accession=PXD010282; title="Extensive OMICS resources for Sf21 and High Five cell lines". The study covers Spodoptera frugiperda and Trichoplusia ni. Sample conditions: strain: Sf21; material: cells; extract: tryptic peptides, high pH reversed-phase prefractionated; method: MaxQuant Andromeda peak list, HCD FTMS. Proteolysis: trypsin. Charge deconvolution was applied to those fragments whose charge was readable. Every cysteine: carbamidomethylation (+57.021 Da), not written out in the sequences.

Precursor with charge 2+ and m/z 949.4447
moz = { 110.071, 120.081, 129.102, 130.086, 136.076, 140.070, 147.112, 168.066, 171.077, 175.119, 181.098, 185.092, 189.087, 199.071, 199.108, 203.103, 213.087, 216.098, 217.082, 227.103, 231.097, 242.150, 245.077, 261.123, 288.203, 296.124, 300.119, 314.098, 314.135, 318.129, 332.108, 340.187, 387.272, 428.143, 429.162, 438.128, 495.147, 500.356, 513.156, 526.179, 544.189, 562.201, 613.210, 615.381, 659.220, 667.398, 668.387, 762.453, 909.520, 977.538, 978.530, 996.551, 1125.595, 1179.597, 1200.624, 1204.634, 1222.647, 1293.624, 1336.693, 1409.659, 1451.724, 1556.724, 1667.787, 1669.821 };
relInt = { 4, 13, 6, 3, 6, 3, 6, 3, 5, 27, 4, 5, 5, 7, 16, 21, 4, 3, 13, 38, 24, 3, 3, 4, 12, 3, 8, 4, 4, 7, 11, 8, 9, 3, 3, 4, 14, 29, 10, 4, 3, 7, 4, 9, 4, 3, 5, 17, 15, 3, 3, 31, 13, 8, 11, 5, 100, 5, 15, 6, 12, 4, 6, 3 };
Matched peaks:
| m/z | ion |
|---|---|
| 175.119 | y1 |
| 288.203 | y2 |
| 387.272 | y3 |
| 500.356 | y4 |
| 615.381 | y5 |
| 762.453 | y6 |
| 909.520 | y7 |
| 996.551 | y8 |
| 1125.595 | y9 |
| 1222.647 | y10 |
| 1336.693 | y11 |
| 1451.724 | y12 |
| 1667.787 | y14 |
| 231.097 | b2 |
| 318.129 | b3 |
| 562.201 | b5 |
| 1204.634 | y10-H2O |
| 213.087 | b2-H2O |
| 300.119 | b3-H2O |
| 429.162 | b4-H2O |
| 544.189 | b5-H2O |
| 659.220 | b6-NH3 |
| 203.103 | a2 |
| 189.087 | int ES-CO |
| 199.071 | int ES-H2O |
| 199.108 | int PE-CO |
| 217.082 | int ES |
| 227.103 | int PE |
| 245.077 | int ED |
| 296.124 | int PES-H2O |
| 314.098 | int SED-H2O |
| 314.135 | int PES |
| 332.108 | int SED |
| 120.081 | Imm-F |
Interpretation: TESEDNPESFFDLVLR 50%; TESEDNPESFFDLVIR 50%
Precursor neutral mass: 1896.875 Da